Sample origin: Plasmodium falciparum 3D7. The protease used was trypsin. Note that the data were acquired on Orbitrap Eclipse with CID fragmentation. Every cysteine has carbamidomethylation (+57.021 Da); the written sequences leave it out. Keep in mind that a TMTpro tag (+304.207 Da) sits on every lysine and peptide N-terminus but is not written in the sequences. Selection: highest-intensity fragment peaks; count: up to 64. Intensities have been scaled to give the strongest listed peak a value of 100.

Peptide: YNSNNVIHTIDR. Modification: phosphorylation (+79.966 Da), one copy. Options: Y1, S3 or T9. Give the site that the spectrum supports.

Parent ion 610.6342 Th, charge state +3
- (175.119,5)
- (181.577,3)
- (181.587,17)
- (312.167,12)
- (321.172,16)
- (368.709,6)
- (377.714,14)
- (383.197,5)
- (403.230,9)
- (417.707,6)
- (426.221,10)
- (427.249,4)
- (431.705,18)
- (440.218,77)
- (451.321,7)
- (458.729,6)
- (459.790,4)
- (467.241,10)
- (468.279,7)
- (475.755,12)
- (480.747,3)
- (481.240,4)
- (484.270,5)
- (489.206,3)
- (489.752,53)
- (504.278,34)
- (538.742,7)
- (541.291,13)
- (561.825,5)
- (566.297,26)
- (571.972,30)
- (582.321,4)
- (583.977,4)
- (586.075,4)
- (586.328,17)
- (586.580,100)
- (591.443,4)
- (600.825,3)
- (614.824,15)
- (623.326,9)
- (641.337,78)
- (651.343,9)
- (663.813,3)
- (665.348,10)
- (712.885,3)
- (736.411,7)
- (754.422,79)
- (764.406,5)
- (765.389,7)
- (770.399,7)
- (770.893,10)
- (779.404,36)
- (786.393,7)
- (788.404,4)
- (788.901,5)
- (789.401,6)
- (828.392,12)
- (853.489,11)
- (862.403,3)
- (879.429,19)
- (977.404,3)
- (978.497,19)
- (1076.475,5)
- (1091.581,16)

A fit to b1 at 468.279 and b2 at 582.321 is obtained with S3 and not with Y1. y4 at 504.278, y5 at 641.337 and y6 at 754.422 will fit S3 but will not fit T9. It is on S3, making the peptide YNS[+79.9663]NNVIHTIDR.

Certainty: 99%
Assignments: 175.119 (y1) | 312.167 (y5-H2O(2+)) | 321.172 (y5(2+)) | 368.709 (y6-H2O(2+)) | 377.714 (y6(2+)) | 403.230 (y3) | 427.249 (y7(2+)) | 468.279 (b1) | 475.755 (y8-NH3(2+)) | 484.270 (y8(2+)) | 504.278 (y4) | 541.291 (y9(2+)) | 582.321 (b2) | 614.824 (b8-H3PO4(2+)) | 623.326 (y5-H2O) | 641.337 (y5) | 651.343 (b3-H3PO4) | 663.813 (b8(2+)) | 665.348 (b9-H3PO4(2+)) | 736.411 (y6-H2O) | 754.422 (y6) | 765.389 (b4-H3PO4) | 779.404 (b11-H3PO4(2+)) | 828.392 (b11(2+)) | 853.489 (y7) | 879.429 (b5-H3PO4) | 977.404 (b5) | 978.497 (b6-H3PO4) | 1076.475 (b6) | 1091.581 (b7-H3PO4)